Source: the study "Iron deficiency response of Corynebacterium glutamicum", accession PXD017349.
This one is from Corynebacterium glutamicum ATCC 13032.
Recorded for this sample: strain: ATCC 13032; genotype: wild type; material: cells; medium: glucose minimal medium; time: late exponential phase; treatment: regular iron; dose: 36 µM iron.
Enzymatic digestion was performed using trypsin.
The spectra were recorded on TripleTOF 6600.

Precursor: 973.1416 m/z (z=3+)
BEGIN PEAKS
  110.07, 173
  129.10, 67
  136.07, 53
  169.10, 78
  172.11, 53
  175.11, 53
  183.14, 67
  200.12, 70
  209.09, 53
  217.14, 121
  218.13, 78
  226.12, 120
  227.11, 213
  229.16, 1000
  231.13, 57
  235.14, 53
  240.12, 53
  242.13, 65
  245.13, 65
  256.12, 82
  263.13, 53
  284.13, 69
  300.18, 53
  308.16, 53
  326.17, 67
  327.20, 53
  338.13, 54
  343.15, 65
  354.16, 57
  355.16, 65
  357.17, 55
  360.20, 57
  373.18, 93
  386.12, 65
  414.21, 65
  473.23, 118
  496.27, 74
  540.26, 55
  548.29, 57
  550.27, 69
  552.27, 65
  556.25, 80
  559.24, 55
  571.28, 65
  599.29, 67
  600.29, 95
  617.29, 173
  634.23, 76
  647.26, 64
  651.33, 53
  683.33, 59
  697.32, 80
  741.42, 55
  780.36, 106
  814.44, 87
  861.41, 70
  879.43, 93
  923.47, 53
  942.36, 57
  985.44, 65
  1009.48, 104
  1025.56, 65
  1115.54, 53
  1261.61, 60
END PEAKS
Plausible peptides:
1. MIDKEYVEPEVELETSFHPGSTVAPI - 0.90
Modifications: none; Formula: C131H201N29O44S; Calculated monoisotopic mass: 2916.4103 Da; Mass error: -2.5 ppm; Protein: HTH-type transcriptional regulator IpsA (ipsA, Q8NMF0); Protein's organism: Corynebacterium glutamicum; Precursor neutral mass: 2916.403 Da; Residues the ladder does not order: M1-I2, D3-E5, E8-S16, F17-H18, P19-A24, P25-I26
Matched peaks:
Imm-H	110.07
a2+	217.14
y2+	229.16
b2+	245.13
b5-H2O+	599.29
b5+	617.29
y8+	741.42
b6+	780.36
b7-H2O+	861.41
b7+	879.43
y10+	1025.56